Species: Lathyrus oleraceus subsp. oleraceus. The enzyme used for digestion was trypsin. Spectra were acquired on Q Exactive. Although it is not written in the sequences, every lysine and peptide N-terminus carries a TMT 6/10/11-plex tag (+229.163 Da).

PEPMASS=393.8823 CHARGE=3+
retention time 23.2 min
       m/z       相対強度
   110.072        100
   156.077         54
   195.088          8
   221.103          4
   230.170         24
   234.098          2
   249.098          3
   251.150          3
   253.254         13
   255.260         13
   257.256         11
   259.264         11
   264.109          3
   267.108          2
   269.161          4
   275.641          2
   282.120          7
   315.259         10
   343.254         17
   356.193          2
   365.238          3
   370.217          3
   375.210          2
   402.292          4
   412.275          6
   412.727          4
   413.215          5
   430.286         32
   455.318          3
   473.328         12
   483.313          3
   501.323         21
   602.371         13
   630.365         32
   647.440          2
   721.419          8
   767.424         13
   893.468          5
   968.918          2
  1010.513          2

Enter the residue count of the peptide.
A total of 9 residues.

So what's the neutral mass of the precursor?
The calculation (m/z − 1.00728) × 3 returns 1178.625 Da.

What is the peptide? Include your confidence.
LSAEHGSLH, 99%

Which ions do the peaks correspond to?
{"110.07": "H immonium", "156.08": "y1", "195.09": "internal-HG", "230.17": "intact tag", "249.10": "internal-EH-H2O", "251.15": "y2-H2O", "264.11": "internal-HGS-H2O", "267.11": "internal-EH", "269.16": "y2", "275.64": "y5++", "282.12": "internal-HGS", "315.26": "a1", "343.25": "b1", "356.19": "y3", "375.21": "b5-H2O++", "402.29": "a2", "412.28": "b2-H2O", "412.73": "b6++", "413.22": "y4", "430.29": "b2", "473.33": "a3", "483.31": "b3-H2O", "501.32": "b3", "602.37": "a4", "630.37": "b4", "767.42": "b5", "893.47": "b7-H2O"}